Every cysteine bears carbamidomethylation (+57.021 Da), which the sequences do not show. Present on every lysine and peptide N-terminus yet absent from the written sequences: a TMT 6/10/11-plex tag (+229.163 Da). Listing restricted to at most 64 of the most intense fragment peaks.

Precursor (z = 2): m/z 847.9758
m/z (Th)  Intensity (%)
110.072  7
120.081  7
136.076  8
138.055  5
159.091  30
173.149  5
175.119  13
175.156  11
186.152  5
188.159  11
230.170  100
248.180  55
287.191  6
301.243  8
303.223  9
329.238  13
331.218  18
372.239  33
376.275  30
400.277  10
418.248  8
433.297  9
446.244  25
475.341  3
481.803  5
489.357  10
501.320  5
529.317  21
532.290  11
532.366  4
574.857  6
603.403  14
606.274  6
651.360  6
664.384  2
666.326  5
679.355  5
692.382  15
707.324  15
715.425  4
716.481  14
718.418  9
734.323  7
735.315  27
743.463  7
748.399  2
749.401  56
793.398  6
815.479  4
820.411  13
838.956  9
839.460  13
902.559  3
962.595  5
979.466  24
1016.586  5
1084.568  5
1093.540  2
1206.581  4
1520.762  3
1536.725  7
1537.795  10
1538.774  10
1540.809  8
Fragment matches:
y1+ +K: 376.275
y2+ +L: 489.357
y3+ +N: 603.403
y4+ +I: 716.481
y6+ +AD: 902.559
y7+ +N: 1016.586
b1+ +T: 331.218
b2+ +S: 418.248
b3+ +N: 532.290
b4+ +F: 679.355
b5+ +N: 793.398
b7+ +AD: 979.466
b9+ +IN: 1206.581
a1+: 303.223
a4+: 651.360
prec-H2O++: 838.956
prec-NH3++: 839.460
immonium F: 120.081
cleaved tag: 230.170
Match: TSNFNADINLK (confidence 99%)
Modifications: only the fixed ones
Elemental formula: C69[13C]8H125N17[15N]2O23
Monoisotopic mass: 1693.9405 Da
Precursor error: -2.0 ppm
Share of listed intensity explained: 36%
Cleavages seen: 9 of 10
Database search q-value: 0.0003
Protein match: Complement component C9 (C9, A0ABI8A5A3)
Location: 232-242
Residues whose order the peaks leave open: A6-D7

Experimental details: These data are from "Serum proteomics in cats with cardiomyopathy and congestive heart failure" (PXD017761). Species sampled: Felis catus. Sample conditions: material: serum. The protease used was trypsin. The instrument in this experiment was Q Exactive.